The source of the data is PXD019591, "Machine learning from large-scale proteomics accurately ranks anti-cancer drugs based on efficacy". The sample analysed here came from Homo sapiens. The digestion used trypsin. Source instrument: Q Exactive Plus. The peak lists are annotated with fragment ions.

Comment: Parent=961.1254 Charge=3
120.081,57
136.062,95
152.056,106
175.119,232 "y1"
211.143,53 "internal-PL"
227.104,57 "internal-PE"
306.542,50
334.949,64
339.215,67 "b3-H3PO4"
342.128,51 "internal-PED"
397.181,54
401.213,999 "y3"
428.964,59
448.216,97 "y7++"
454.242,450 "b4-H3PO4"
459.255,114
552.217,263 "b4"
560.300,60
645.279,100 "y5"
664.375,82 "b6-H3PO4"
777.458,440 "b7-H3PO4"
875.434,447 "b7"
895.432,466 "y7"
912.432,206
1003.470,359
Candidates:
- RLS(ph)DPLLPSPEDETGSLVHLEDPER | very likely
PTMs: phosphorylation on S3 | Molecular formula: C120H194N33O47P | Precursor error: +0.0 ppm | Intensity explained: 76% | Cleavages seen: 6 of 24 | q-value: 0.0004 | Observed mass: 2880.354 Da | Order not fixed by the main ion series: R1-D4, P5-L7, P8-V18, H19-L20, E21-D22, P23-E24